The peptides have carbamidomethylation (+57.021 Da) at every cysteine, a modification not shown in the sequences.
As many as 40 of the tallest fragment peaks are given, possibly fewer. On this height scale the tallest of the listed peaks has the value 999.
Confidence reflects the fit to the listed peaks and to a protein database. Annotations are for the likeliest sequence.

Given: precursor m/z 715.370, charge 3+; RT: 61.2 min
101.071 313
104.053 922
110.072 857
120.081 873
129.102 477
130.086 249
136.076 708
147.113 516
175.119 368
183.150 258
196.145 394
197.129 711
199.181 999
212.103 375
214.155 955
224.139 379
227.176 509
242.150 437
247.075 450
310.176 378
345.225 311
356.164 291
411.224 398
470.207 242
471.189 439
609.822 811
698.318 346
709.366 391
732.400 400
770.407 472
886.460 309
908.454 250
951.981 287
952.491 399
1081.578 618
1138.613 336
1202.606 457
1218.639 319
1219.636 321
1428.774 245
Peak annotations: 147.113 -> y1 +K, 310.176 -> y2 +Y, 411.224 -> y3 +T, 1081.578 -> y9, 1218.639 -> y10 +H, 609.822 -> y10++, 1428.774 -> y12 +PI, 886.460 -> y15++ +DVE, 951.981 -> y16++ +M, 242.150 -> b2 +QL, 129.102 -> y1-H2O, 130.086 -> y1-NH3, 770.407 -> y13-H2O++, 224.139 -> b2-H2O, 356.164 -> b3-NH3, 470.207 -> b4-H2O, 471.189 -> b4-NH3, 698.318 -> b6-H2O, 908.454 -> b8-H2O, 101.071 -> a1, 214.155 -> a2, 709.366 -> prec-H2O+++, 199.181 -> IL-CO internal, 227.176 -> IL internal, 247.075 -> MD internal, 104.053 -> imm. M, 110.072 -> imm. H, 136.076 -> imm. Y, 1219.636 -> y10 M+1
Best hit: QLMDVEPIHSDILLETYK
Assignment confidence: 90%
Modifications: none; Chemical formula: C96H154N22O31S; Cleavages seen: 8 of 17; Measured neutral mass: 2143.088 Da; Order not shown by the fragments: Q1-L2, D4-E6, P7-I8, S10-E15

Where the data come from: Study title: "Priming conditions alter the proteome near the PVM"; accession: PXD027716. Derived from Mus musculus. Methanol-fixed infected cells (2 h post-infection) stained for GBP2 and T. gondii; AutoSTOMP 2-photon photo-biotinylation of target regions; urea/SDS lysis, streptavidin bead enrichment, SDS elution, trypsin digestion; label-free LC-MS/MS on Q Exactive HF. Recorded for this sample: strain: T. gondii ME49 expressing GFP and luciferase; material: bone marrow-derived dendritic cells; treatment: Toxoplasma gondii infection; time: 2 h post-infection. Cleavage enzyme: trypsin. Measured on Q Exactive HF (HCD).